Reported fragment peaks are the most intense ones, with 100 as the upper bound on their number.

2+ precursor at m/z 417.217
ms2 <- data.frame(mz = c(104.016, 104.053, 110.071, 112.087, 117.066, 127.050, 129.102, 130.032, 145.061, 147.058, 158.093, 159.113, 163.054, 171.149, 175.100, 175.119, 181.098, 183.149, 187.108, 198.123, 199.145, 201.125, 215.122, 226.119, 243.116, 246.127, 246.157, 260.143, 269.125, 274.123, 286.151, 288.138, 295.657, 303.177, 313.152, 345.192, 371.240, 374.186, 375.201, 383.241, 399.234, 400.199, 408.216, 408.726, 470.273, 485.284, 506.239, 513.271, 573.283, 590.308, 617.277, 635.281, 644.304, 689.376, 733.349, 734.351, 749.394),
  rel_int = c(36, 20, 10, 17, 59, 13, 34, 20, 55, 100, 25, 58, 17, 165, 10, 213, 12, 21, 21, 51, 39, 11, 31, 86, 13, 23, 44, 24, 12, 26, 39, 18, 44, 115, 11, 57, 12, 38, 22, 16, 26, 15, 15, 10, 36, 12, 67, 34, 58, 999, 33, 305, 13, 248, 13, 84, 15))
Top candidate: VVEMEAR, probability 90%
Chemical formula: C34H60N10O12S
Share of listed intensity explained: 29%
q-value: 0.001
Source protein: Tetratricopeptide repeat protein (Amuc_0965, B2UQR2)
Location: 226-232
Species: Akkermansia muciniphila
Residues the ladder does not order: none
What each peak is: {"imm. M": 104.053, "imm. R-NH3": 112.087, "y1-NH3": 158.093, "a2": 171.149, "y1": 175.119, "b2": 199.145, "y2": 246.157, "y3": 375.201, "y4": 506.239, "y5-H2O": 617.277, "y5": 635.281, "y6": 734.351}

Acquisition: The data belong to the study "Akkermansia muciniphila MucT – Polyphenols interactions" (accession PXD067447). Sample source (organism): Akkermansia muciniphila ATCC BAA-835. Conditions of this sample: strain: MucT (ATCC BAA-835); material: cells; medium: basal medium; treatment: vehicle control; time: 21 h. Enzymatic digestion was performed using trypsin. Fragmentation by HCD; spectra measured on Orbitrap Exploris 480.